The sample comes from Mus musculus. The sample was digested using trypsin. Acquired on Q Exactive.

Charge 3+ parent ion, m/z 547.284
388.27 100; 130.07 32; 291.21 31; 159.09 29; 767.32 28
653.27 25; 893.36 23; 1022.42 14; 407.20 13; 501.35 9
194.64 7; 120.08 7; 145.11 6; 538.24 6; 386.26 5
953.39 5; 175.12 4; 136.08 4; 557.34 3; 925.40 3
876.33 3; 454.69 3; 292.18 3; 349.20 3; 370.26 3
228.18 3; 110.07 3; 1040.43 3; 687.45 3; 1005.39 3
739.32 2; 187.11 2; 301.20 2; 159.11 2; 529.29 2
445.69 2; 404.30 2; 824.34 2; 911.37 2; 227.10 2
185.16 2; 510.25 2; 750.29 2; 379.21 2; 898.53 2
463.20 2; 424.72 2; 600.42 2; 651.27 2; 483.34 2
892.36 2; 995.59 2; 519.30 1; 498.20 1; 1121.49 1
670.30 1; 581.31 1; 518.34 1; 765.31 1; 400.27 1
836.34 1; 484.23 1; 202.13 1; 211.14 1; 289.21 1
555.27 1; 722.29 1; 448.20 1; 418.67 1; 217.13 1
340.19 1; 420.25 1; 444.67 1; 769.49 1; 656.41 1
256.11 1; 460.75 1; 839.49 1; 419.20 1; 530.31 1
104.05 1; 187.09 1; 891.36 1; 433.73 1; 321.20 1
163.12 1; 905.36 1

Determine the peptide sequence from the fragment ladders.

With m/z 547.284 and charge 3+, the precursor has a neutral mass of 1638.830 Da.

y-ion series, C-terminus onward, starting at 19.018 (water plus a proton):
y1 291.21: +272.19 = K(+144.10)
y2 388.27: +97.06 = P
y3 501.35: +113.08 = L/I
y4 600.42: +99.07 = V
y5 687.45: +87.03 = S
Going from the last y ion to the whole peptide (MH+): 952.39 = a gap, not read here

Reading the b ions from the N-terminus, with a proton (1.007) as the start:
b1 292.18: +291.17 = F with the terminal +144.10
b2 407.20: +115.02 = D
b3 538.24: +131.04 = M
b4 653.27: +115.03 = D
b5 767.32: +114.05 = N
b6 953.39: +186.07 = W
b7 1040.43: +87.04 = S

For the matched peptide, (itraq4)-FDMDNWSVIPK(itraq4), the calculated mass is 1638.832 Da. The masses do not tell L from I, so that choice is not read from the ladders.

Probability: 0.99
Peaks accounted for: 291.21 = y1 | 388.27 = y2 | 194.64 = y2++ | 501.35 = y3 | 600.42 = y4 | 687.45 = y5 | 292.18 = b1 | 407.20 = b2 | 538.24 = b3 | 653.27 = b4 | 767.32 = b5 | 953.39 = b6 | 1040.43 = b7 | 370.26 = y2-H2O | 483.34 = y3-H2O | 750.29 = b5-NH3 | 1022.42 = b7-H2O | 1121.49 = b8-H2O | 379.21 = a2 | 510.25 = a3 | 739.32 = a5 | 925.40 = a6 | 159.11 = internal SV-CO | 187.11 = internal SV | 211.14 = internal IP | 104.05 = Imm-M | 120.08 = Imm-F | 159.09 = Imm-W | 145.11 = tag ion